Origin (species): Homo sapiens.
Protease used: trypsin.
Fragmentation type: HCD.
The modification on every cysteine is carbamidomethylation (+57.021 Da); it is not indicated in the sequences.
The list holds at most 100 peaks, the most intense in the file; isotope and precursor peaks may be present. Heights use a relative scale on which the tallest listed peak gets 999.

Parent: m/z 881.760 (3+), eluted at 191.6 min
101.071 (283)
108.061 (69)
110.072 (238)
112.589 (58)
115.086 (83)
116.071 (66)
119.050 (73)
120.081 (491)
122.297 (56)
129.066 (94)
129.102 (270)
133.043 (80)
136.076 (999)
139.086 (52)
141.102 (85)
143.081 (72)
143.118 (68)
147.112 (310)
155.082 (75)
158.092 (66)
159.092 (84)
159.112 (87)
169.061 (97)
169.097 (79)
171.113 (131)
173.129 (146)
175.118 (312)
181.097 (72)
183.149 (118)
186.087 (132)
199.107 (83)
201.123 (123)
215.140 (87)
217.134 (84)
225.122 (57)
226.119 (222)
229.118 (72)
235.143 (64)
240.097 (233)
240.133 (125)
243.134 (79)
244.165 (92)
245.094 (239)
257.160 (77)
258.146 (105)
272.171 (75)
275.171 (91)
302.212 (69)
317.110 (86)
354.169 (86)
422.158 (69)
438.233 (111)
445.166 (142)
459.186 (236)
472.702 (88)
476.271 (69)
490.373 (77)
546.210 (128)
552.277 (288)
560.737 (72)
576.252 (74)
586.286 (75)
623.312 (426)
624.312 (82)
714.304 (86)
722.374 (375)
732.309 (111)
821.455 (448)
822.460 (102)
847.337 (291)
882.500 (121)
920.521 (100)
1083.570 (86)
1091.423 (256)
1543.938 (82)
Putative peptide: SGGDQTSVDPM(+15.99)VLEQYVVVANYQK, 99%
Modified residues: oxidation on M11
Elemental formula: C114H179N29O41S
Explained intensity: 58%
Bonds covered: 15 of 23
Protein match: SH3 and PX domain-containing protein 2B (SH3PXD2B, A1X283)
Taxon: Homo sapiens
Fragment ions:
| m/z | ion |
|---|---|
| 101.071 | imm Q |
| 129.102 | y1-H2O |
| 136.076 | imm Y |
| 143.118 | internal VA-CO |
| 147.112 | y1 |
| 158.092 | internal AN-CO |
| 171.113 | internal VA |
| 186.087 | internal AN |
| 215.140 | internal LE-CO |
| 225.122 | internal LE-H2O |
| 243.134 | internal LE |
| 245.094 | internal PM(+15.99) |
| 257.160 | y2-H2O |
| 258.146 | y2-NH3 |
| 275.171 | y2 |
| 317.110 | b4 |
| 438.233 | y3 |
| 445.166 | b5 |
| 459.186 | internal VDPM(+15.99) |
| 546.210 | b6 |
| 552.277 | y4 |
| 586.286 | internal PM(+15.99)VLE |
| 623.312 | y5 |
| 624.312 | y5+i |
| 714.304 | b8-H2O |
| 722.374 | y6 |
| 732.309 | b8 |
| 821.455 | y7 |
| 822.460 | y7+i |
| 847.337 | b9 |
| 920.521 | y8 |
| 1083.570 | y9 |
| 1091.423 | b11 |